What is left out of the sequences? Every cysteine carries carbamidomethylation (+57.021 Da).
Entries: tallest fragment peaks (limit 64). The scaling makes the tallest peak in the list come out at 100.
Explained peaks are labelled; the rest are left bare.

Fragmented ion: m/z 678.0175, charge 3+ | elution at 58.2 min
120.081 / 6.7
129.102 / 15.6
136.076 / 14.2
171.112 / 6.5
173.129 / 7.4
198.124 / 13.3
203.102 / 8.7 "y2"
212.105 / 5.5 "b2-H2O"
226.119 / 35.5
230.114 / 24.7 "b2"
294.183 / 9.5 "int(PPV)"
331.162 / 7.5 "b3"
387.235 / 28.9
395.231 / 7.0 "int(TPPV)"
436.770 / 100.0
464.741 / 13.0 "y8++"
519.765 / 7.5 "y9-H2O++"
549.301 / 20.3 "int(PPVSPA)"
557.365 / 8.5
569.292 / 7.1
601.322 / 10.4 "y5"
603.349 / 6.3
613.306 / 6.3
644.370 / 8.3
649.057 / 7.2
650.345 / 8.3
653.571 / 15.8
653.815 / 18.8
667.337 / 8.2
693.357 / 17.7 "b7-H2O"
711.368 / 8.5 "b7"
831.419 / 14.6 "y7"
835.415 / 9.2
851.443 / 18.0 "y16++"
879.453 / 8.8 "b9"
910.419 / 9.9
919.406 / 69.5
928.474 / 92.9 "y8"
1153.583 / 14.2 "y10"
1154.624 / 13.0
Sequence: TQTPPVSPAPQPTEERLPS (confidence 0.90)
PTMs: none
Precursor mass error: +1.7 ppm
Share of listed intensity explained: 40%
Cleavages seen: 8 of 18
Protein: Src substrate cortactin (CTTN, Q14247)
Location: 399-417
Measured neutral mass: 2031.031 Da
Cleavage: one end was not made by the enzyme
Order taken from the database: T1-Q2, P4-S7, P8-A9, P10-Q11, T13-E14, E15-L17, P18-S19

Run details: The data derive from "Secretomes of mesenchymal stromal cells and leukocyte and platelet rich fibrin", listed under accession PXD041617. The sample comes from Homo sapiens. Sample details: material: L-PRF conditioned medium; extract: conditioned medium, 3 kDa ultrafiltration. Digestion was done with trypsin. Setup: LTQ Orbitrap Elite, HCD.